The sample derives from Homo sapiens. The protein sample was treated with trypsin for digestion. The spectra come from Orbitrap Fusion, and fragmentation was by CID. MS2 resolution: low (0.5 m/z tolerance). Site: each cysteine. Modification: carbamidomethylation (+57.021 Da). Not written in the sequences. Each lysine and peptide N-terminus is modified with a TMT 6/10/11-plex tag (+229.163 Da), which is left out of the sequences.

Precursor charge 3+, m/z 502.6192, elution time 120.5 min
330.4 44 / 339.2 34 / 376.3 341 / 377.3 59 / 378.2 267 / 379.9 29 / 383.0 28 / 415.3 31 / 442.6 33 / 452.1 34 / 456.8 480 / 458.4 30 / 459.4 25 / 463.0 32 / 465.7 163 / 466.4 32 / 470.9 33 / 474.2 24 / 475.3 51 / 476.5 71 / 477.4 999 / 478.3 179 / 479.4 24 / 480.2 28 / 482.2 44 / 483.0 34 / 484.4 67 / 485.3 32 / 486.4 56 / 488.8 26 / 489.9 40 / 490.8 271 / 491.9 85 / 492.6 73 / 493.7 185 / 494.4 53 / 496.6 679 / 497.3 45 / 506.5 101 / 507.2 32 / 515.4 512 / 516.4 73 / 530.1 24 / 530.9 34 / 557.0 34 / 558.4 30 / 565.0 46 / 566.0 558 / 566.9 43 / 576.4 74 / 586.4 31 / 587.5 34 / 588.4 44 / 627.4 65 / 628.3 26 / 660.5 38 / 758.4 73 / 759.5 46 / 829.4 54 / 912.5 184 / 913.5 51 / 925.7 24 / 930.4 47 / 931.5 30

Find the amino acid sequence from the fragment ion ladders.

The precursor at m/z 502.6192, charge 3+, has a neutral mass of 1504.836 Da.

y ions, from the C-terminus, starting at water plus a proton (19.018):
y1 376.3: +357.3 = K(+229.16)
y2 477.4: +101.1 = T
y3 576.4: +99.0 = V
Mass difference, last y ion to MH+: 929.4 = a gap that this step does not resolve

With a proton (1.007) as the starting point, the b ladder from the N-terminus reads:
b2 480.2: +479.2 = a mass that would fit H + L/I, or S + Y, after taking off the terminal +229.16
b3 627.4: +147.2 = F
b4 758.4: +131.0 = M
b5 829.4: +71.0 = A

Between the cleavages of b 829.4 and y 576.4, by the precursor mass: 101.1 = T

These singly charged ions give only part of the sequence: [gap 479.2]FMATVTK.

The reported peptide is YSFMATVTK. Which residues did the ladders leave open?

479.2: [+229.1629]-YS, 479.258 by calculation
The whole peptide comes to 1504.837 Da, against 1504.836 measured.

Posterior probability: 99%
Explained peaks:
376.3,y1
377.3,y1 13C
456.8,b6-H2O++
465.7,b6++
477.4,y2
478.3,y2 13C
480.2,b2
496.6,precursor-H2O+++
506.5,b7-H2O++
515.4,b7++
558.4,y3-H2O
566.0,b8++
576.4,y3
627.4,b3
628.3,b3 13C
758.4,b4
759.5,b4 13C
829.4,b5
912.5,b6-H2O
913.5,b6-H2O 13C